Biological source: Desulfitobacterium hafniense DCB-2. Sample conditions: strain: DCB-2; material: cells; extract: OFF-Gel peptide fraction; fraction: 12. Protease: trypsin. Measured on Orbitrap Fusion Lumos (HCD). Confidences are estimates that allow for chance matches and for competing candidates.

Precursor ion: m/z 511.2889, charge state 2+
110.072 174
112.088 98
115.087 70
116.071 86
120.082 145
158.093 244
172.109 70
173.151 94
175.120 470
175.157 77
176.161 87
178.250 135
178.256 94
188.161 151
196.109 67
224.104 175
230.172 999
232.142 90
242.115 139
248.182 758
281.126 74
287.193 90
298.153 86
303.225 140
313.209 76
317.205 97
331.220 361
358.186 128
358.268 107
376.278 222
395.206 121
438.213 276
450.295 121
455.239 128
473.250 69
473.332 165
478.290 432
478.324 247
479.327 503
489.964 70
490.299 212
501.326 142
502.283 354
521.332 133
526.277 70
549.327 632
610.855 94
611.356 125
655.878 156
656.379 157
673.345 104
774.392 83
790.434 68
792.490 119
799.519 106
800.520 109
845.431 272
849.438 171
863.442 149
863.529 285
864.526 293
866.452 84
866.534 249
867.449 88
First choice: [TMT6plex]-TFAP[Oxidation]QGR
Confidence: tentative
Alternatives: nothing close
Fragment ions:
110.072 174 n/a
112.088 98 imm(R-NH3)
115.087 70 n/a
116.071 86 n/a
120.082 145 imm(F)
158.093 244 y1-NH3
172.109 70 n/a
173.151 94 n/a
175.120 470 y1
175.157 77 n/a
176.161 87 n/a
178.250 135 n/a
178.256 94 n/a
188.161 151 n/a
196.109 67 n/a
224.104 175 n/a
230.172 999 cleaved tag
232.142 90 y2
242.115 139 n/a
248.182 758 n/a
281.126 74 n/a
287.193 90 n/a
298.153 86 n/a
303.225 140 a1
313.209 76 n/a
317.205 97 n/a
331.220 361 b1
358.186 128 n/a
358.268 107 n/a
376.278 222 n/a
395.206 121 n/a
438.213 276 n/a
450.295 121 a2
455.239 128 y4-H2O
473.250 69 y4
473.332 165 n/a
478.290 432 b2
478.324 247 n/a
479.327 503 n/a
489.964 70 n/a
490.299 212 n/a
501.326 142 n/a
502.283 354 precursor-H2O 2+
521.332 133 a3
526.277 70 n/a
549.327 632 b3
610.855 94 n/a
611.356 125 n/a
655.878 156 n/a
656.379 157 n/a
673.345 104 n/a
774.392 83 n/a
790.434 68 b5
792.490 119 n/a
799.519 106 n/a
800.520 109 n/a
845.431 272 n/a
849.438 171 n/a
863.442 149 n/a
863.529 285 n/a
864.526 293 n/a
866.452 84 n/a
866.534 249 n/a
867.449 88 n/a